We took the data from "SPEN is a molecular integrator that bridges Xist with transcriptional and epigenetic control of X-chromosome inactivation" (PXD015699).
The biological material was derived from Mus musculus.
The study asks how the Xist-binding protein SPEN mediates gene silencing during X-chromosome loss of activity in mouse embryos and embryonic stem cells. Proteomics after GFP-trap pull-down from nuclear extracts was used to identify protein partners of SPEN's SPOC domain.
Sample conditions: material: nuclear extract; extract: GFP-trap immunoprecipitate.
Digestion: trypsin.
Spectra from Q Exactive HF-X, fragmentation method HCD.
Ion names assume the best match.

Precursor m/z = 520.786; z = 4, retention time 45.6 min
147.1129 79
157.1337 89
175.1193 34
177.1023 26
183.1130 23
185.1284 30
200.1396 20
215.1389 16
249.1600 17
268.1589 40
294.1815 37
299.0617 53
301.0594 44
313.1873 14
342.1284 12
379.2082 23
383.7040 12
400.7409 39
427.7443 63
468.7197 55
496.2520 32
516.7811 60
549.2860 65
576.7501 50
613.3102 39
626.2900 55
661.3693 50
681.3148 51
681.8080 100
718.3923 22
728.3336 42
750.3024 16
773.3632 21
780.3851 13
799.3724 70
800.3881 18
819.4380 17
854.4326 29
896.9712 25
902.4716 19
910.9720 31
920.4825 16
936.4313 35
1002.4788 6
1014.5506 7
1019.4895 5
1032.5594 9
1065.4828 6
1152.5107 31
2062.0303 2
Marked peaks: 147.1129 y1, 249.1600 a2, 516.7811 y9²⁺, 661.3693 b5, 718.3923 b6, 819.4380 b7, 854.4326 b15²⁺, 902.4716 b8-H2O, 910.9720 b16²⁺, 920.4825 b8, 1014.5506 y9-H2O, 1032.5594 y9
Rank 1: YLRLDGTTKAEDRGMLLK (90%)
Modifications: none
Calculated monoisotopic mass: 2079.1147 Da
Cleavages seen: 8 of 17
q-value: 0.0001